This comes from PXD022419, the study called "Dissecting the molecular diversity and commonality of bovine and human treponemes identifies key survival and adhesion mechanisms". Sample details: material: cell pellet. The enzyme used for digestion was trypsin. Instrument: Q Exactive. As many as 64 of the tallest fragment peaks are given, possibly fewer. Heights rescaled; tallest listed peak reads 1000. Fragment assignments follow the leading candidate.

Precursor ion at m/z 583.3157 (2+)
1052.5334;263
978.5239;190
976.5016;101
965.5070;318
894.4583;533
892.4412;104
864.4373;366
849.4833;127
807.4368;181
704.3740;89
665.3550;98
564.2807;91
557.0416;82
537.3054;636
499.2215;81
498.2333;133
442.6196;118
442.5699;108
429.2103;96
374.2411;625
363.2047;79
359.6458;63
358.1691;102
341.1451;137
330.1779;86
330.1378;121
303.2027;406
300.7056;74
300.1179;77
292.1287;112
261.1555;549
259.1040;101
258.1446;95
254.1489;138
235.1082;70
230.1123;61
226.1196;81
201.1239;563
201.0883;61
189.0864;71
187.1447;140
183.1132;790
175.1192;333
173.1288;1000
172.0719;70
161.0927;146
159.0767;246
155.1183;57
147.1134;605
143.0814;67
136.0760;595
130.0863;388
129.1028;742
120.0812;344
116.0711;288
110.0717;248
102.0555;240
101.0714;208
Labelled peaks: 129.10 = y1-H2O, 130.09 = y1-NH3, 136.08 = immonium Y, 147.11 = y1, 159.08 = SA internal, 172.07 = GN internal, 173.13 = a2, 183.11 = b2-H2O, 201.12 = b2, 235.11 = YA internal, 254.15 = b3-H2O, 259.10 = SGN internal, 292.13 = YAG internal, 303.20 = y3, 374.24 = y4, 537.31 = y5, 807.44 = y8, 894.46 = y9, 965.51 = y10, 1052.53 = y11
Top hit: ISASGNVYAGVK, probability 0.99
Molecular formula: C51H84N14O17
Theoretical neutral mass: 1164.6139 Da
Explained intensity: 60%
Backbone bonds with an ion: 8 of 11
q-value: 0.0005
Precursor neutral mass: 1164.617 Da
Order not shown by the fragments: G5-V7, G10-V11